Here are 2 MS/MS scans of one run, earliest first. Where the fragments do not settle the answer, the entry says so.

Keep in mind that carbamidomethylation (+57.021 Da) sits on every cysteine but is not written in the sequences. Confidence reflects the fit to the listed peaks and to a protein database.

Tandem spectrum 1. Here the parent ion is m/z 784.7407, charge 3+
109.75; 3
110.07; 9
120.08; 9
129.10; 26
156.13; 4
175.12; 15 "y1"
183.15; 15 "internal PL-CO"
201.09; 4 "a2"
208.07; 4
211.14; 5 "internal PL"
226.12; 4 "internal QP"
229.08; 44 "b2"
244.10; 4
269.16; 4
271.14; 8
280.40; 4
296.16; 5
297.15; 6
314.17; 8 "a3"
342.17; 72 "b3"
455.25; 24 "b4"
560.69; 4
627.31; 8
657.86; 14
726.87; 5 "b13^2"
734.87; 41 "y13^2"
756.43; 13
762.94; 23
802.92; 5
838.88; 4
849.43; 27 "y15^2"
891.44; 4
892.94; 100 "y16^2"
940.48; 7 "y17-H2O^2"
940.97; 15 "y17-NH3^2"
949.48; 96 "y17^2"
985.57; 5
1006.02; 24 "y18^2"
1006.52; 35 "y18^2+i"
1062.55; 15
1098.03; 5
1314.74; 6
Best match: [+42.0106]-ADLLLSTQPGREEGSPLELER, outside chance

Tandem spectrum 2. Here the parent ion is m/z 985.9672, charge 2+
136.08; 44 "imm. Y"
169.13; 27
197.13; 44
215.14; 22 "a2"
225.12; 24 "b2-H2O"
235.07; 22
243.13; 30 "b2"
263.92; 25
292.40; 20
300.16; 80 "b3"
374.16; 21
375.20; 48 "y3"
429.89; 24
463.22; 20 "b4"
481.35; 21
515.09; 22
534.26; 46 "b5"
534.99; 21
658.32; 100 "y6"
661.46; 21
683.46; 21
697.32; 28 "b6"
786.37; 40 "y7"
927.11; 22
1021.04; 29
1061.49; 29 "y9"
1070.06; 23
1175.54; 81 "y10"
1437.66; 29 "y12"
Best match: [+42.0106]-SLGYAYVNFQQPADAER, probable
Molecular formula: C88H127N23O29; Theoretical neutral mass: 1969.9170 Da; Backbone bonds with an ion: 10 of 16

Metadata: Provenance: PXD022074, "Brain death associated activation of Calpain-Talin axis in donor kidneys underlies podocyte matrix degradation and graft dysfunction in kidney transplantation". The origin of the sample is Homo sapiens. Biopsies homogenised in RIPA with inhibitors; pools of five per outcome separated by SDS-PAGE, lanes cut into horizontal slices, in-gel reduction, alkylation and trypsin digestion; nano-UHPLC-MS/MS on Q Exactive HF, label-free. Experimental condition: run type: fraction series; material: kidney cortex biopsy, pooled; fraction: gel slice 10. Proteolysis was carried out with trypsin. Note that the instrument was Q Exactive HF.